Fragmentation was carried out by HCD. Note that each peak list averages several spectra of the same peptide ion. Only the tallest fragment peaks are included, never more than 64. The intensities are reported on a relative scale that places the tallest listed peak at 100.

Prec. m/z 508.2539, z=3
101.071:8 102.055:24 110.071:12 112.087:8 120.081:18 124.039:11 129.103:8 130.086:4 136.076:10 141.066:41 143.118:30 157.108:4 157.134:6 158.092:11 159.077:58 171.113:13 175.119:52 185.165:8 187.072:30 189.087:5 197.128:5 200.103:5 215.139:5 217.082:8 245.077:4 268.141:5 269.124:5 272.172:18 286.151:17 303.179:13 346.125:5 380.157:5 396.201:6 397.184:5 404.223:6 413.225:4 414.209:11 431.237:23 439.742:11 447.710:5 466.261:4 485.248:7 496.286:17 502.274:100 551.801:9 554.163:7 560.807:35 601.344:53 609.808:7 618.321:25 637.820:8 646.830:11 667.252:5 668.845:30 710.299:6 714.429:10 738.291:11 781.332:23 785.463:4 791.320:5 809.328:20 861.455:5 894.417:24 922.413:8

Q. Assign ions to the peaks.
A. 502.27: y4+, 159.08: a2+, 601.34: y5+, 175.12: y1+, 560.81: y10++, 668.85: y12++, 143.12: VA-CO internal, 187.07: b2+, 618.32: y11++, 894.42: a9+, 102.06: E immonium, 781.33: a8+, 431.24: y3+, 809.33: b8+, 286.15: y2-NH3+, 303.18: y2+, 171.11: VA internal, 414.21: y3-NH3+, 158.09: y1-NH3+, 738.29: b7+, 714.43: y6+, 551.80: y10-H2O++, 101.07: Q immonium, 922.41: b9+, 112.09: R-NH3 immonium, 217.08: TD internal, 485.25: y4-NH3+, 609.81: y11-NH3++, 710.30: a7+, 200.10: AQ internal, 189.09: TD-CO internal, 791.32: b8-H2O+, 667.25: b6+, 346.13: ETD internal, 785.46: y7+, 413.23: y3-H2O+, 157.11: y1-H2O+

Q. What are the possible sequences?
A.
1) GETDELAALVAQQR plus a sodium ion in place of a proton (+21.982 Da), site not determined, 99%

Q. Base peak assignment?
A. The peak at m/z 502.274 is y4+: the last 4 residues (AQQR), charge 1+.

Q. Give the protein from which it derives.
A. Periplasmic chaperone PpiD (ppiD, P0ADY1), residues 178 to 191.

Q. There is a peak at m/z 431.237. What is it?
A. m/z 431.237 is y3+: the last 3 residues (QQR), charge 1+.